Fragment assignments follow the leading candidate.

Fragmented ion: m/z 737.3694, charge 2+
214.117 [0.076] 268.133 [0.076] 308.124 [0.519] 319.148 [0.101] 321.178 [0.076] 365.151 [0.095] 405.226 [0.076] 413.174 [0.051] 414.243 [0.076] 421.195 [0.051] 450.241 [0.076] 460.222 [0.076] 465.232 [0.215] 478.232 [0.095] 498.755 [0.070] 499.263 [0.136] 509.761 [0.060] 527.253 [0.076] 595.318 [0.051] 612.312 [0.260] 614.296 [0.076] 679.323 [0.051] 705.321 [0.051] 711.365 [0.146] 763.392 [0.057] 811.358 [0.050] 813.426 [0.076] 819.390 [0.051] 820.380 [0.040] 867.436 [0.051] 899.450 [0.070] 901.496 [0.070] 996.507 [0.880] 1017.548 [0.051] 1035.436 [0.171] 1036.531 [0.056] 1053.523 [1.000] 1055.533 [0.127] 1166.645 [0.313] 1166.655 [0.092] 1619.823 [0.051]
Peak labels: y3 (321.178), y5 (465.232), y7 (711.365), y9 (899.450), y10 (996.507), y10^2 (498.755), y11 (1053.523), b3 (308.124), b5 (478.232), b5-18 (460.222)
Peptide call: SGYIGPSTVFGSSSK
Chance of being right: 99%
Competing matches: nothing close
Calculated mass: 1472.7147 Da; Error: +6.5 ppm; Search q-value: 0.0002; Observed mass: 1472.724 Da; Residues the ladder does not order: S1-Y3, S7-T8, V9-F10, G11-S12, S13-K15

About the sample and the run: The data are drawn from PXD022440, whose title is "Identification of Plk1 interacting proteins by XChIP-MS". The specimen is from Xenopus laevis. Sample details: material: chromatin immunoprecipitate from sperm nuclei replicated in egg extract; extract: formaldehyde cross-linked chromatin immunoprecipitation, in-gel tryptic digest. Protein digestion was performed with trypsin. Acquisition was done on TripleTOF 4600.